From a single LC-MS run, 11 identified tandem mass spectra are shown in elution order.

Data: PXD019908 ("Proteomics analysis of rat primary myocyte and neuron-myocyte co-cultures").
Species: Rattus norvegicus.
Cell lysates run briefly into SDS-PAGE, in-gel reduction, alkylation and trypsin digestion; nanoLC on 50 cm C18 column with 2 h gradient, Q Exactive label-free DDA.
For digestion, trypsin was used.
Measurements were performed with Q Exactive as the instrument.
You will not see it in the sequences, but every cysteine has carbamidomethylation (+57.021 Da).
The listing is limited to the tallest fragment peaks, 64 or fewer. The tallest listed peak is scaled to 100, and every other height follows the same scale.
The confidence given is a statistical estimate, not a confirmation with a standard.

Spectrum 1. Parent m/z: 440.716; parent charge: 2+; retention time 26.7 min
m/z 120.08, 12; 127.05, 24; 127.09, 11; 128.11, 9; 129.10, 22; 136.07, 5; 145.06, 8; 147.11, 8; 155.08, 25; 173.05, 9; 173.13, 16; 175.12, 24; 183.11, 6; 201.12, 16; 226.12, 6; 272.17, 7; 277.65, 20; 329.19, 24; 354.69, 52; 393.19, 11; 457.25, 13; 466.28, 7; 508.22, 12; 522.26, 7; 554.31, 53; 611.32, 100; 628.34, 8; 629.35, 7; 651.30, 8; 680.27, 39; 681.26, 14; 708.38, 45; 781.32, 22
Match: GDPGPQGPR
Match probability: 99%
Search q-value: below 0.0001
Observed mass: 879.417 Da
Stretches of unproven order: G1-D2
Explained peaks: y1+ 175.12 | y2+ 272.17 | y3+ 329.19 | y4+ 457.25 | y5+ 554.31 | y5++ 277.65 | y6+ 611.32 | y7+ 708.38 | y7++ 354.69 | b2+ 173.05 | a2+ 145.06 | PG-CO internal 127.09 | PG internal 155.08 | PQ internal 226.12

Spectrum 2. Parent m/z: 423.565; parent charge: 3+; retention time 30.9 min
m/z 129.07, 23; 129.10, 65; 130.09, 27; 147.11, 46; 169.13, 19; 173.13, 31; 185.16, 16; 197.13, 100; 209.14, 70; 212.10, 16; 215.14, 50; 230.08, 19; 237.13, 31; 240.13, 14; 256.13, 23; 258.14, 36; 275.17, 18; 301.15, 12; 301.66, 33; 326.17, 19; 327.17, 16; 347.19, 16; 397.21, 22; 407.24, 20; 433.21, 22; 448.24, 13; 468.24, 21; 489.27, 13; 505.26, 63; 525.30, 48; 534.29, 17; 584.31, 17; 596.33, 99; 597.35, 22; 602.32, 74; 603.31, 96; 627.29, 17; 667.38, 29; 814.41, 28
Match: KPVEAAAPGTAEK
Match probability: 99%
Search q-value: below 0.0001
Observed mass: 1267.673 Da
Stretches of unproven order: K1-A5, A11-E12
Explained peaks: y1+ 147.11 | y3+ 347.19 | y4+ 448.24 | y5+ 505.26 | y6+ 602.32 | y6++ 301.66 | b5+ 525.30 | b6+ 596.33 | b7+ 667.38 | y1-H2O+ 129.10 | y1-NH3+ 130.09 | y2-H2O+ 258.14 | y6-H2O+ 584.31 | AAP internal 240.13 | PGT internal 256.13 | PVE internal 326.17 | APGT internal 327.17 | PVEA internal 397.21 | PVEAA internal 468.24

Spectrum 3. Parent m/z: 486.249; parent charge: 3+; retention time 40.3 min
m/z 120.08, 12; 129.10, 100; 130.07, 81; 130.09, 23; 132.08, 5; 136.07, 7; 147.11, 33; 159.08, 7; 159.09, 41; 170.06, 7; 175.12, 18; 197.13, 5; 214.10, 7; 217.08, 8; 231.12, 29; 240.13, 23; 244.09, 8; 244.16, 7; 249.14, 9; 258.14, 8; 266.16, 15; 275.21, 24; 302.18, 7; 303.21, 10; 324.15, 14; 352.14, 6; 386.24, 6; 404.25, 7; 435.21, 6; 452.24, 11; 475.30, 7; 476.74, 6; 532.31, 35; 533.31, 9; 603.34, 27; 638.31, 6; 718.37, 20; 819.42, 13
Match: KHWWTDAGAEKK
Match probability: 99%
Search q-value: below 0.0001
Observed mass: 1455.725 Da
Stretches of unproven order: K1-H2, G8-A9
Explained peaks: y1+ 147.11 | y2+ 275.21 | y3+ 404.25 | y5+ 532.31 | y6+ 603.34 | y6++ 302.18 | y7+ 718.37 | y8+ 819.42 | b2+ 266.16 | b3+ 452.24 | b4+ 638.31 | y1-H2O+ 129.10 | y1-NH3+ 130.09 | y3-H2O+ 386.24 | y5-NH3++ 258.14 | b2-NH3+ 249.14 | b3-NH3+ 435.21 | TD internal 217.08 | DAG internal 244.09 | HW internal 324.15 | imm(W) 159.09

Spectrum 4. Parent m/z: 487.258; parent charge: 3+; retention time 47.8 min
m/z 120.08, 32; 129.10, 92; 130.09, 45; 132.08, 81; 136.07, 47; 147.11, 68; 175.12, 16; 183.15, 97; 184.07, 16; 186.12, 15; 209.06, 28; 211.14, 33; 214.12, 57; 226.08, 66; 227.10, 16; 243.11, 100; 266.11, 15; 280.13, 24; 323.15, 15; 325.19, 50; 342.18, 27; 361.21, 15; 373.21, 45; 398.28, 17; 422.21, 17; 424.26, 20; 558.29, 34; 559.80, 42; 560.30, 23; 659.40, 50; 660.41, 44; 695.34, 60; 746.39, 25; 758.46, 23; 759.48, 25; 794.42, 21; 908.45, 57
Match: NQVPINVHANPEK
Match probability: 99%
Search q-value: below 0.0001
Observed mass: 1458.752 Da
Stretches of unproven order: N1-Q2, P4-I5, A9-N10, P11-E12
Explained peaks: y1+ 147.11 | y3+ 373.21 | y5+ 558.29 | y6+ 695.34 | y7+ 794.42 | y8+ 908.45 | y10++ 559.80 | b2+ 243.11 | b3+ 342.18 | y1-H2O+ 129.10 | y1-NH3+ 130.09 | b2-NH3+ 226.08 | HAN internal 323.15 | QVP internal 325.19 | NVHA internal 422.21 | VPIN internal 424.26

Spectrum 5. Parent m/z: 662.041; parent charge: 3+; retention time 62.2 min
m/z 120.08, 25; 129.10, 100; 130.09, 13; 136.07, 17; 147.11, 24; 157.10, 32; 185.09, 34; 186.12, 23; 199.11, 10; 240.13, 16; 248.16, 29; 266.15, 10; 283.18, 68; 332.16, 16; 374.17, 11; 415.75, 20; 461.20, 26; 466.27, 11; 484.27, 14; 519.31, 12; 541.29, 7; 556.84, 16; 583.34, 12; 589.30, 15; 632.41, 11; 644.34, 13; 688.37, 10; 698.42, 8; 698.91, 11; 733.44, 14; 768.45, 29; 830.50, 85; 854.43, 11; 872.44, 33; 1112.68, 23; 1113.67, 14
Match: SPFEKPSVPGKPTITAVTK
Match probability: 99%
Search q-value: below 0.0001
Observed mass: 1983.101 Da
Stretches of unproven order: S1-P2, P6-V8, P9-K11, T15-V17
Explained peaks: y1+ 147.11 | y2+ 248.16 | y5+ 519.31 | y6+ 632.41 | y7+ 733.44 | y8+ 830.50 | y8++ 415.75 | y11+ 1112.68 | y11++ 556.84 | y14++ 698.42 | b2+ 185.09 | b3+ 332.16 | b4+ 461.20 | b5+ 589.30 | b8+ 872.44 | y1-H2O+ 129.10 | y1-NH3+ 130.09 | b8-H2O+ 854.43 | a2+ 157.10 | GK internal 186.12 | PT internal 199.11 | PGK internal 283.18 | PFE internal 374.17 | PTITA internal 484.27 | PTITAV internal 583.34 | imm(F) 120.08

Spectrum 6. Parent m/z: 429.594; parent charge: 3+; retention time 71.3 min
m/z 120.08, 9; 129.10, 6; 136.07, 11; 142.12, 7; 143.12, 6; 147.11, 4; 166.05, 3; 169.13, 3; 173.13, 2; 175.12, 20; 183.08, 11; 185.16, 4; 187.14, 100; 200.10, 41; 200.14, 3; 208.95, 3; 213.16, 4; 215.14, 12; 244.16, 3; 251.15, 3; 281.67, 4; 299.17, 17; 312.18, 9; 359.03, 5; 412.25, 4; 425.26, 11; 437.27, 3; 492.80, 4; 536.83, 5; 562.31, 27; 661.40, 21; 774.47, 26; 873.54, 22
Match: TIAQVLVHLHR
Match probability: 99%
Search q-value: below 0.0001
Observed mass: 1285.760 Da
Stretches of unproven order: T1-I2, A3-Q4
Explained peaks: y1+ 175.12 | y2+ 312.18 | y3+ 425.26 | y4+ 562.31 | y4++ 281.67 | y5+ 661.40 | y6+ 774.47 | y7+ 873.54 | y7++ 437.27 | y9++ 536.83 | b2+ 215.14 | y8-NH3++ 492.80 | a2+ 187.14 | VL-CO internal 185.16 | AQ internal 200.10 | VL internal 213.16 | HL internal 251.15 | AQV internal 299.17 | IAQV internal 412.25

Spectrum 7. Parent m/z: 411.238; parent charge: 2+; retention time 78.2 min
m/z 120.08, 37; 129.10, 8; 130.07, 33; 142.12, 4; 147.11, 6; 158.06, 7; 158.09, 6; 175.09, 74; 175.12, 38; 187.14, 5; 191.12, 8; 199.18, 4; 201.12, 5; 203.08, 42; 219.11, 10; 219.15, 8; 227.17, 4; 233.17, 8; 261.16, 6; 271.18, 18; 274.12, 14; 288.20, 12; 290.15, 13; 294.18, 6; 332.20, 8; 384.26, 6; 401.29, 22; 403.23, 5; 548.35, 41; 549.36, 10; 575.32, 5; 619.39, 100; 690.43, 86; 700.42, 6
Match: MAAFILR
Match probability: 99%
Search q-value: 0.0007
Observed mass: 820.461 Da
Stretches of unproven order: none
Explained peaks: y1+ 175.12 | y2+ 288.20 | y3+ 401.29 | y4+ 548.35 | y5+ 619.39 | y6+ 690.43 | b2+ 203.08 | b3+ 274.12 | y1-NH3+ 158.09 | y2-NH3+ 271.18 | y3-NH3+ 384.26 | a2+ 175.09 | AF-CO internal 191.12 | IL-CO internal 199.18 | AF internal 219.11 | IL internal 227.17 | FI-CO internal 233.17 | FI internal 261.16 | AAF internal 290.15 | AFI internal 332.20 | AAFI internal 403.23 | imm(F) 120.08

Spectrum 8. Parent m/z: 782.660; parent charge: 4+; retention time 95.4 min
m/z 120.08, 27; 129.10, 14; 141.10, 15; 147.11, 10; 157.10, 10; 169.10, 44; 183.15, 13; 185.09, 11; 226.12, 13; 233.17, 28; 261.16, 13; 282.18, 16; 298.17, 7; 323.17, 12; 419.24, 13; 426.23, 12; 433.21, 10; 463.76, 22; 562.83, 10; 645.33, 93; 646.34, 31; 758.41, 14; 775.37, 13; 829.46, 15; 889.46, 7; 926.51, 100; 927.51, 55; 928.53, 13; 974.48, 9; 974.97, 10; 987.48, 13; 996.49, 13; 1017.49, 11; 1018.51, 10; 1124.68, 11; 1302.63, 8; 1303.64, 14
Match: SPLQSLACSKPSPHLSAETPIPALPEFPR
Match probability: 90%
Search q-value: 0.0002
Observed mass: 3126.611 Da
Stretches of unproven order: S1-P2, S5-T19, P20-I21, P25-E26, F27-R29
Explained peaks: y3+ 419.24 | y5+ 645.33 | y5++ 323.17 | y6+ 758.41 | y7+ 829.46 | y8+ 926.51 | y8++ 463.76 | b2+ 185.09 | b3+ 298.17 | b4+ 426.23 | b19++ 996.49 | y17-H2O++ 927.51 | b19-H2O++ 987.48 | a2+ 157.10 | PA-CO internal 141.10 | PA internal 169.10 | IPA internal 282.18 | imm(F) 120.08

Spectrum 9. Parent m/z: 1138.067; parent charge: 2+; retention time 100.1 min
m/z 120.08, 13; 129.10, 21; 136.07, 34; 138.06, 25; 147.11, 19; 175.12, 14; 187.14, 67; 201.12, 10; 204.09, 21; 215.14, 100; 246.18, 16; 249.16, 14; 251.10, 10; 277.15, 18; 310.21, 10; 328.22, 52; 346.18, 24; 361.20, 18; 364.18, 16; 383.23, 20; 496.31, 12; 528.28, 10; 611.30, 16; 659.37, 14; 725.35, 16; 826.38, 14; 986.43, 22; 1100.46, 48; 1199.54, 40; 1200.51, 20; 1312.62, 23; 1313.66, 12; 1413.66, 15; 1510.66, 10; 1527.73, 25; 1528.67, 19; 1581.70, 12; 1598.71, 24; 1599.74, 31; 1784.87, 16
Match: TILYSVANTLVNCTNSYDVK
Match probability: 99%
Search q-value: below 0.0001
Observed mass: 2274.119 Da
Stretches of unproven order: T1-I2, S5-A7, S16-Y17
Explained peaks: y1+ 147.11 | y2+ 246.18 | y3+ 361.20 | y5+ 611.30 | y6+ 725.35 | y7+ 826.38 | y8+ 986.43 | y9+ 1100.46 | y10+ 1199.54 | y11+ 1312.62 | y12+ 1413.66 | y13+ 1527.73 | y16+ 1784.87 | b2+ 215.14 | b3+ 328.22 | y1-H2O+ 129.10 | y13-NH3+ 1510.66 | y14-NH3+ 1581.70 | b3-H2O+ 310.21 | b6-H2O+ 659.37 | a2+ 187.14 | LY-CO internal 249.16 | YS internal 251.10 | LY internal 277.15 | LYS-H2O internal 346.18 | LYS internal 364.18 | imm(Y) 136.07

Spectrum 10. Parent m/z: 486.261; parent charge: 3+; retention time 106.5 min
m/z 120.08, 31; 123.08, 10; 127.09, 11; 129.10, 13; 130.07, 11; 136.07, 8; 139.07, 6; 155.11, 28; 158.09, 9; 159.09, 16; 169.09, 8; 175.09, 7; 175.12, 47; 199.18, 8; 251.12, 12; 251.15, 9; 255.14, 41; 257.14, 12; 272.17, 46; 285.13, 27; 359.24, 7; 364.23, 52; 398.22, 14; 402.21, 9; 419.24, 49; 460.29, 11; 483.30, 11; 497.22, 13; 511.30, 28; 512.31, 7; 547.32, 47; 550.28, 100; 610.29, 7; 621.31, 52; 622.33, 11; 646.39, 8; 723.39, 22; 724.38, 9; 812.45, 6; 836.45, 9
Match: LLHFPDLAMFPR
Match probability: 99%
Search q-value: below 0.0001
Observed mass: 1455.761 Da
Stretches of unproven order: L1-H3, P5-D6
Explained peaks: y1+ 175.12 | y2+ 272.17 | y3+ 419.24 | y4+ 550.28 | y5+ 621.31 | b3+ 364.23 | b4+ 511.30 | b6+ 723.39 | b7+ 836.45 | y1-NH3+ 158.09 | y2-NH3+ 255.14 | y3-NH3+ 402.21 | a2+ 199.18 | a4+ 483.30 | LH internal 251.15 | HF-CO internal 257.14 | HF internal 285.13 | LHF internal 398.22 | HFPD internal 497.22 | imm(F) 120.08

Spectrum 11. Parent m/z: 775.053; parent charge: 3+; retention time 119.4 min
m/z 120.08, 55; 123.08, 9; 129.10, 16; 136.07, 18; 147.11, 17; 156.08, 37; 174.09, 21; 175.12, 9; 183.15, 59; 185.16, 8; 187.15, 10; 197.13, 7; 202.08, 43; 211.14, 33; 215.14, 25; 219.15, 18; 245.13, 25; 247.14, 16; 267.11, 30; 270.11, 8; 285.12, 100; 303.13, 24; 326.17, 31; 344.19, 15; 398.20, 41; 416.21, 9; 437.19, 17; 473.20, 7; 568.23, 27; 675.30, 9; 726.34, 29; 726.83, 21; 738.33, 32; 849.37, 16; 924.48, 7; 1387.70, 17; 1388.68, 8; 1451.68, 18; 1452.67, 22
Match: NSTIVFPLPIDM(ox)LQGIMGSHH
Match probability: 90%
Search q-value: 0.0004
Observed mass: 2322.137 Da
Stretches of unproven order: N1-S2, V5-L8, P9-Q14, G15-I16, G18-H20
Explained peaks: y1+ 156.08 | y4+ 437.19 | y5+ 568.23 | y7+ 738.33 | y13+ 1451.68 | y13++ 726.34 | b2+ 202.08 | b3+ 303.13 | b4+ 416.21 | y8-NH3+ 849.37 | b3-H2O+ 285.12 | b4-H2O+ 398.20 | a2+ 174.09 | PL-CO internal 183.15 | TI-CO internal 187.15 | TI-H2O internal 197.13 | PL internal 211.14 | TI internal 215.14 | VF-CO internal 219.15 | VF internal 247.14 | PID internal 326.17 | PIDM(ox) internal 473.20 | imm(F) 120.08 | y13+ isotope 1452.67